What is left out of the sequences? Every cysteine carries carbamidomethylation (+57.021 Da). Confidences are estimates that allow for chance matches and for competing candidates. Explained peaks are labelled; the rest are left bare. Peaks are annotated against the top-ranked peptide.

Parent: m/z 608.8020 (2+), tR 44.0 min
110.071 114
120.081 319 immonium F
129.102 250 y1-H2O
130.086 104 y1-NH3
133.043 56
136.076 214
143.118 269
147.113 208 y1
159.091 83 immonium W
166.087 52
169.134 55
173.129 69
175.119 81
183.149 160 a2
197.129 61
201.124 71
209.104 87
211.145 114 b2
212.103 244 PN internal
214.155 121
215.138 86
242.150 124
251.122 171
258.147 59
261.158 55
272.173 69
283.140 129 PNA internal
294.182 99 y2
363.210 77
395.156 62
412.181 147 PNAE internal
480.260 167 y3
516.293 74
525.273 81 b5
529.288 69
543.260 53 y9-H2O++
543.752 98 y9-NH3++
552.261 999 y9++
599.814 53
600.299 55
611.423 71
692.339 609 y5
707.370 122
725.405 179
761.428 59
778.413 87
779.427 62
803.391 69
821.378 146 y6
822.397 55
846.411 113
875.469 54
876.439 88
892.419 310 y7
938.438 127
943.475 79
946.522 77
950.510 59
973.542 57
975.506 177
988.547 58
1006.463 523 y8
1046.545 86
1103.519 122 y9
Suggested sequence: LPNAEPDWFK (99%)
Formula: C58H81N13O16
Explained intensity: 56%
Bond coverage: 8 of 9
Observed mass: 1215.589 Da

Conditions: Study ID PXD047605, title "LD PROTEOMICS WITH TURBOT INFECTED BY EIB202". Taxon: Scophthalmus maximus. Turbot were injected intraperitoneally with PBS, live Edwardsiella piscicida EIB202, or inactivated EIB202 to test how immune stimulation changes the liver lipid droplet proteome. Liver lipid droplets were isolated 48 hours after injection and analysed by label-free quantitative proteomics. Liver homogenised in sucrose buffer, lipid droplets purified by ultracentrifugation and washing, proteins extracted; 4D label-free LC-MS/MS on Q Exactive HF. The sample: material: liver lipid droplets; time: 48 hours post-injection; treatment: PBS injection (control). Proteins were digested with trypsin. Acquisition details: instrument Q Exactive HF, fragmentation HCD.